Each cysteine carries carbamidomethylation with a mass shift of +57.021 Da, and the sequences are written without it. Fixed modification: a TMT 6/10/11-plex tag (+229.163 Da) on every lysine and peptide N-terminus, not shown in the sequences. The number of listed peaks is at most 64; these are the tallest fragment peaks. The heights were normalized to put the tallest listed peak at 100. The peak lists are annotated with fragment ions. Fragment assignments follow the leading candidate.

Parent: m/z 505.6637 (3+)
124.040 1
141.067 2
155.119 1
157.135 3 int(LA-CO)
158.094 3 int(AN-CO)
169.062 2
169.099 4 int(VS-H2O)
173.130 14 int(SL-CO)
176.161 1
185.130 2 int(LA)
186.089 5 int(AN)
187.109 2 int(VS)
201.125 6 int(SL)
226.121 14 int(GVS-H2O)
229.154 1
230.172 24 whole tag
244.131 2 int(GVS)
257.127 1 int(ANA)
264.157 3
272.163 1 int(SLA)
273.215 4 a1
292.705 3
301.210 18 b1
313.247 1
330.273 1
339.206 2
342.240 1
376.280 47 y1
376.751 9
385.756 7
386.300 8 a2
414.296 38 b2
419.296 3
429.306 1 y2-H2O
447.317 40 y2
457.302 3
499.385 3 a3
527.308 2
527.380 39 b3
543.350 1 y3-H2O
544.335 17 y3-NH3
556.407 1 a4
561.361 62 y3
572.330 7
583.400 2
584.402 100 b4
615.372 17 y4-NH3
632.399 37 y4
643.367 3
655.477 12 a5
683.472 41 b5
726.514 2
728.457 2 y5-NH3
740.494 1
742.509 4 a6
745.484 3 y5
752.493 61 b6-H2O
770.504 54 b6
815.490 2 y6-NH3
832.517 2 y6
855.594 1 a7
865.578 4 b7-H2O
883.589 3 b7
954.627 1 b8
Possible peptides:
* AILGVSLANAK [confident, 99%]
PTMs: only the fixed ones | Monoisotopic mass: 1513.9598 Da | Error: +6.3 ppm | Backbone bonds with an ion: 10 of 10 | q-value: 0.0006 | From protein: Enolase 2 (eno2, Q24MW5) | Taxon: Desulfitobacterium hafniense | Neutral mass: 1513.969 Da

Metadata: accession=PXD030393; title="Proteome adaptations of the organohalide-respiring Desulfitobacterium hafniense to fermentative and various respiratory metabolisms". The specimen is from Desulfitobacterium hafniense DCB-2. Recorded for this sample: strain: DCB-2; material: cells; extract: OFF-Gel peptide fraction; fraction: 12. The protease here was trypsin. Measured on Orbitrap Fusion Lumos (HCD).